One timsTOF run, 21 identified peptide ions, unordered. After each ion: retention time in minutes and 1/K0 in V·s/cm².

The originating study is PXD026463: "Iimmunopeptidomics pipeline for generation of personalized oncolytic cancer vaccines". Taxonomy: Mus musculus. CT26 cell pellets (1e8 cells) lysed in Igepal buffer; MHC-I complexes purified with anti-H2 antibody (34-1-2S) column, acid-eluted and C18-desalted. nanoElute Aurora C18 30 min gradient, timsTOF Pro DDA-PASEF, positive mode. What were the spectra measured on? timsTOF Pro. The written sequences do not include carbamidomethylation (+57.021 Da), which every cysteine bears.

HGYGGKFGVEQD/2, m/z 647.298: 11.4 min, 1/K0 0.967
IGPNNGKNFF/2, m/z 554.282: 17.4 min, 1/K0 0.888
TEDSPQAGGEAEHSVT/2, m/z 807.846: 10.5 min, 1/K0 1.052
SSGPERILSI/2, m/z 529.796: 19.9 min, 1/K0 0.866
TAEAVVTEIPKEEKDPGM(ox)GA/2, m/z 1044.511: 15.8 min, 1/K0 1.263
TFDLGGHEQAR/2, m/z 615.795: 11.7 min, 1/K0 0.977
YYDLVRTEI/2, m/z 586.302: 21.0 min, 1/K0 0.948
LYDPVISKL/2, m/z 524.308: 22.2 min, 1/K0 0.894
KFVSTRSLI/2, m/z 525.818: 15.4 min, 1/K0 0.906
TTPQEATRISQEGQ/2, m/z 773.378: 11.8 min, 1/K0 1.041
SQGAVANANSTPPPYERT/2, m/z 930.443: 12.9 min, 1/K0 1.141
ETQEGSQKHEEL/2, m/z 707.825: 9.0 min, 1/K0 0.995
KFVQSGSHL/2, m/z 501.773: 9.5 min, 1/K0 0.885
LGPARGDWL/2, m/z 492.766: 19.9 min, 1/K0 0.840
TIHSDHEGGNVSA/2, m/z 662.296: 3.5 min, 1/K0 0.948
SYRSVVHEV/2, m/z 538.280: 10.6 min, 1/K0 0.917
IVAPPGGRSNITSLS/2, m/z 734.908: 16.9 min, 1/K0 1.037
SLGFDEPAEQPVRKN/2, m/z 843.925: 14.6 min, 1/K0 1.117
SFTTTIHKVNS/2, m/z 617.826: 11.2 min, 1/K0 0.972
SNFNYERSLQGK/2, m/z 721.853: 12.4 min, 1/K0 1.052
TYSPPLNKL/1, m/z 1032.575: 17.0 min, 1/K0 0.970